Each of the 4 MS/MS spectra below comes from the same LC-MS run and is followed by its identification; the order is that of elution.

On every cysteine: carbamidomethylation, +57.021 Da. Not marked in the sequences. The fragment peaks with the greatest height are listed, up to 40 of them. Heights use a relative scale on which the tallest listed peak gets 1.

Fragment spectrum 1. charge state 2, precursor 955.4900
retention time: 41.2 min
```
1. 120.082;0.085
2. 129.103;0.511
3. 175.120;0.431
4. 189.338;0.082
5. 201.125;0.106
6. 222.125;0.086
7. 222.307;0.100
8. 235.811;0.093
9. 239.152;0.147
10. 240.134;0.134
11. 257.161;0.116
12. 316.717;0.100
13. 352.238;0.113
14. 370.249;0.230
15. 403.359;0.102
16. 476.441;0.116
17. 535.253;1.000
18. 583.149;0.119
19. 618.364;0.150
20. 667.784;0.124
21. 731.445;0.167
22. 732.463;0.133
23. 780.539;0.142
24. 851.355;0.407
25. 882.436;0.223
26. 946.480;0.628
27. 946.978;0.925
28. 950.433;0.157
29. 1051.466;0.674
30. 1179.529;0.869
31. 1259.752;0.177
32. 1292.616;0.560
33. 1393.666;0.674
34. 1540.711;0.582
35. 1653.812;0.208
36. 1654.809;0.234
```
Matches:
#1 KQLFTLQTVNSN(+0.98)GTSDR	98%
Mods: deamidation on N12 | Cleavages seen: 10 of 16 | Taxon: Homo sapiens
Peak assignments: y(1) at 175.120 | y(5) at 535.253 | y(8) at 851.355 | y(9) at 950.433 | y(10) at 1051.466 | y(11) at 1179.529 | y(12) at 1292.616 | y(13) at 1393.666 | y(14) at 1540.711 | y(15) at 1653.812 | b(2) at 257.161 | b(3) at 370.249 | b(5) at 618.364 | b(6) at 731.445 | y(16)-H2O++ at 882.436 | b(2)-H2O at 239.152 | b(2)-NH3 at 240.134 | b(3)-H2O at 352.238 | precursor-H2O++ at 946.480 | precursor-NH3++ at 946.978 | internal TV at 201.125 | immonium F at 120.082 | y(15) 13C at 1654.809

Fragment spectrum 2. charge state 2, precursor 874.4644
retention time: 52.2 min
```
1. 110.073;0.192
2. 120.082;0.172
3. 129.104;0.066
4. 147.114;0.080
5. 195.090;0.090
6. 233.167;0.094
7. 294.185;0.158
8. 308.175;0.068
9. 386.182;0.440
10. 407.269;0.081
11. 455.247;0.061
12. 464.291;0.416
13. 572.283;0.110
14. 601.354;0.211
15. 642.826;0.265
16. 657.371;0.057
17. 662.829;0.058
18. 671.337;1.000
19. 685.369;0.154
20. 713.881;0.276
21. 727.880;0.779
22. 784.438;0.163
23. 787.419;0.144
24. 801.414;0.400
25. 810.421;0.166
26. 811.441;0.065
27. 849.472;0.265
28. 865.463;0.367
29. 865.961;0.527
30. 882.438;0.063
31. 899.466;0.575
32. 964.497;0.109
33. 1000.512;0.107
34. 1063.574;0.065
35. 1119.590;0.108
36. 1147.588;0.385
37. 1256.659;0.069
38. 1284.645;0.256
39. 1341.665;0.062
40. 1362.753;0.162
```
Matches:
#1 RNDSVIVDTFHGLFK	99%
Mods: none | Cleavages seen: 11 of 14
Peak assignments: y(1) at 147.114 | y(2) at 294.185 | y(3) at 407.269 | y(4) at 464.291 | y(5) at 601.354 | y(7) at 849.472 | y(8) at 964.497 | y(9) at 1063.574 | y(12) at 1362.753 | b(3) at 386.182 | b(5) at 572.283 | b(6) at 685.369 | b(7) at 784.438 | b(8) at 899.466 | b(9) at 1000.512 | b(10) at 1147.588 | b(11) at 1284.645 | b(11)++ at 642.826 | b(12) at 1341.665 | b(12)++ at 671.337 | b(13)++ at 727.880 | b(14)++ at 801.414 | y(1)-H2O at 129.104 | b(8)-NH3 at 882.438 | b(12)-NH3++ at 662.829 | a(6) at 657.371 | a(10) at 1119.590 | precursor-H2O++ at 865.463 | precursor-NH3++ at 865.961 | internal HG at 195.090 | internal HGL at 308.175 | internal FHGL at 455.247 | immonium H at 110.073 | immonium F at 120.082

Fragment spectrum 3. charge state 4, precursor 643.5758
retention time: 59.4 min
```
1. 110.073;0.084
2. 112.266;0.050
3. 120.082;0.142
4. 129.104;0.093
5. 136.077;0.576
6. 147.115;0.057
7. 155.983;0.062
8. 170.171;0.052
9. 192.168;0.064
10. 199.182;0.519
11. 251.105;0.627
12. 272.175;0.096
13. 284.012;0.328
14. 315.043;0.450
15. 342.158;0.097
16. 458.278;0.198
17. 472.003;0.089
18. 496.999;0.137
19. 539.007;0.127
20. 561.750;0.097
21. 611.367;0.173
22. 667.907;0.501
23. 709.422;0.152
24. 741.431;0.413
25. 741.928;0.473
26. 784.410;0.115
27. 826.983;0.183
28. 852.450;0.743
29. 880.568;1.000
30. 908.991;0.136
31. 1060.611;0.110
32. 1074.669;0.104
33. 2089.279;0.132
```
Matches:
#1 DYNNSYYGLM(+15.99)LFGHPLLVSVPR	90%
Mods: oxidation on M10 | Cleavages seen: 6 of 21 | Taxon: Homo sapiens
Peak assignments: y(2) at 272.175 | y(4) at 458.278 | y(8) at 880.568 | y(11)++ at 611.367 | y(12)++ at 667.907 | y(13)++ at 741.431 | a(2) at 251.105 | internal FGH at 342.158 | immonium H at 110.073 | immonium F at 120.082 | immonium Y at 136.077 | y(13)++ 13C at 741.928

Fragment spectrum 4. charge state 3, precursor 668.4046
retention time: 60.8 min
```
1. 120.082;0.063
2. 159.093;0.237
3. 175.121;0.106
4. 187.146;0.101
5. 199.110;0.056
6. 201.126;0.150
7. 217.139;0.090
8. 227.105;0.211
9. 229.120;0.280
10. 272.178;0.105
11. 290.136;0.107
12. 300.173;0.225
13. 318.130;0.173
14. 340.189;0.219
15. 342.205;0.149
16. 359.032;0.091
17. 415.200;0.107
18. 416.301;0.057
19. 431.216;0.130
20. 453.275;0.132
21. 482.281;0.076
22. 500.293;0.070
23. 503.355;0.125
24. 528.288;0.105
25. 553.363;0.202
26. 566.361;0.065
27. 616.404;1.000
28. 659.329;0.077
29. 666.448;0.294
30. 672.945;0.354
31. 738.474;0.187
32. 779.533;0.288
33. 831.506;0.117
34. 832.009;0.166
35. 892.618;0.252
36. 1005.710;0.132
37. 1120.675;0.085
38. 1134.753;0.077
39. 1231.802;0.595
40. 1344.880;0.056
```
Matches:
#1 LDLWMLPEILIIHLKR	99%
Mods: none | Cleavages seen: 13 of 15 | Taxon: Homo sapiens
Peak assignments: y(1) at 175.121 | y(3) at 416.301 | y(4) at 553.363 | y(5) at 666.448 | y(6) at 779.533 | y(7) at 892.618 | y(8) at 1005.710 | y(8)++ at 503.355 | y(9) at 1134.753 | y(10) at 1231.802 | y(10)++ at 616.404 | y(11) at 1344.880 | y(11)++ at 672.945 | y(12)++ at 738.474 | y(13)++ at 831.506 | b(2) at 229.120 | b(3) at 342.205 | b(4) at 528.288 | b(5) at 659.329 | a(2) at 201.126 | a(4) at 500.293 | internal PE-CO at 199.110 | internal PE at 227.105 | internal LW-CO at 272.178 | internal WM-CO at 290.136 | internal LW at 300.173 | internal WM at 318.130 | internal LPE at 340.189 | internal DLW at 415.200 | internal LWM at 431.216 | internal LPEI at 453.275 | internal PEILI at 566.361 | immonium W at 159.093 | y(13)++ 13C at 832.009

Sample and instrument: The sample comes from Homo sapiens. Enzyme: trypsin. For these spectra the fragmentation method was HCD.